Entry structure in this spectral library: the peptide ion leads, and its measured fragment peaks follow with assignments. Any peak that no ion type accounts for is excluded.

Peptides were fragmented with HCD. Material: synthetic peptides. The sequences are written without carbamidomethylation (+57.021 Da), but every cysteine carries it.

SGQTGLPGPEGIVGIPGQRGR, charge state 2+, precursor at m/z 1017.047
(175.119 73) (y1)
(232.141 66) (y2)
(273.120 62) (b3)
(381.176 136) (internal PGPE)
(413.179 123) (b5-H2O)
(431.187 103) (b5)
(526.263 76) (b6-H2O)
(544.274 93) (b6)
(551.279 121) (internal PGPEGI)
(555.329 165) (y11^2)
(653.347 393) (y6-NH3)
(668.377 98) (y13^2)
(670.372 223) (y6)
(736.901 297) (y15-NH3^2)
(745.415 999) (y15^2)
(801.959 71) (y16^2)
(823.453 136) (y8-NH3)
(830.466 124) (y17^2)
(840.482 67) (y8)
(880.993 106) (y18^2)
(922.522 100) (y9-NH3)
(1008.045 339) (parent-H2O^2)
(1092.628 80) (y11-NH3)
(1109.650 161) (y11)
(1318.727 77) (y13-NH3)
(1375.732 56) (y14-NH3)
(1472.795 467) (y15-NH3)
(1489.828 257) (y15)
Estimated probability: 99%

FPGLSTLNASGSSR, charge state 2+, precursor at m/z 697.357
(120.081 186) (immonium F)
(155.082 225) (internal PG)
(175.119 44) (y1)
(217.133 265) (a2)
(245.128 184) (b2)
(268.165 270) (internal PGL)
(302.149 415) (b3)
(355.197 100) (internal PGLS)
(387.239 368) (a4)
(406.205 94) (y4)
(415.235 121) (b4)
(484.255 34) (b5-H2O)
(493.236 200) (y5)
(502.263 41) (b5)
(564.274 234) (y6)
(614.818 105) (y13-H2O^2)
(623.823 999) (y13^2)
(661.291 33) (y7-NH3)
(678.316 498) (y7)
(688.349 62) (parent-H2O^2)
(688.852 76) (parent-H2O^2 13C)
(791.400 312) (y8)
(892.448 396) (y9)
(961.473 56) (y10-H2O)
(979.480 925) (y10)
(1092.563 143) (y11)
(1149.586 554) (y12)
(1246.639 65) (y13)
Estimated probability: 99%

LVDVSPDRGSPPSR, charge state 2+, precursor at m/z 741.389
(112.087 44) (immonium R-NH3)
(175.119 293) (y1)
(185.165 326) (a2)
(187.108 93) (internal VS)
(213.160 169) (b2)
(215.102 64) (internal VD)
(302.134 53) (internal DVS)
(328.186 373) (b3)
(370.195 49) (y7-NH3^2)
(378.709 510) (y7^2)
(439.232 95) (y4-NH3)
(456.258 163) (y4)
(476.235 110) (y9-NH3^2)
(484.748 82) (y9^2)
(519.749 51) (y10-NH3^2)
(528.266 58) (y10^2)
(568.795 102) (y11-H2O^2)
(577.799 999) (y11^2)
(600.311 152) (y6)
(635.310 62) (y12^2)
(732.385 172) (parent-H2O^2)
(739.384 93) (y7-NH3)
(854.406 52) (y8-NH3)
(951.466 243) (y9-NH3)
(1026.517 97) (b10)
(1038.497 194) (y10-NH3)
(1137.571 63) (y11-NH3)
(1252.595 146) (y12-NH3)
(1307.649 44) (b13)
Estimated probability: 99%

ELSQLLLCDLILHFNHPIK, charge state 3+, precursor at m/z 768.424
(110.071 154) (immonium H)
(147.113 149) (y1)
(198.087 151) (internal SQ-H2O)
(199.180 233) (internal LL-CO)
(215.139 999) (a2)
(216.098 592) (internal SQ)
(225.123 220) (b2-H2O)
(227.176 197) (internal LL)
(243.135 189) (b2)
(276.064 175) (internal CD)
(311.170 158) (internal LSQ-H2O)
(312.154 247) (b3-H2O)
(329.181 421) (internal LSQ)
(357.249 464) (y3)
(389.148 509) (internal LCD)
(399.177 148) (internal HFN)
(440.215 153) (b4-H2O)
(476.297 97) (y4-H2O)
(494.310 92) (y4)
(502.234 330) (internal LLCD)
(536.238 147) (internal HFNH)
(553.301 117) (b5-H2O)
(608.353 125) (y5)
(753.900 92) (y12^2)
(755.429 175) (y6)
(810.446 174) (y13^2)
(866.973 92) (y14^2)
(892.471 354) (y7)
(1005.563 350) (y8)
(1118.642 137) (y9)
Estimated probability: 99%

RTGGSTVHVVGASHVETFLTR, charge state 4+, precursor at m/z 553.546
(110.071 999) (immonium H)
(120.081 113) (immonium F)
(175.119 157) (y1)
(209.140 96) (internal VH-CO)
(237.134 80) (internal VH)
(398.706 503) (b8^2)
(448.241 235) (b9^2)
(497.775 72) (b10^2)
(501.772 70) (y8^2)
(526.285 107) (b11^2)
(532.286 63) (a6)
(536.321 69) (y4)
(542.269 51) (b6-H2O)
(560.278 157) (b6)
(561.804 78) (b12^2)
(596.315 108) (b13-H2O^2)
(605.322 68) (b13^2)
(609.316 58) (y11^2)
(631.353 285) (a7)
(637.367 191) (y5)
(658.853 75) (y12^2)
(659.347 506) (b7)
(748.398 52) (y6-H2O)
(766.408 346) (y6)
(796.407 60) (b8)
(865.478 206) (y7)
Estimated probability: 99%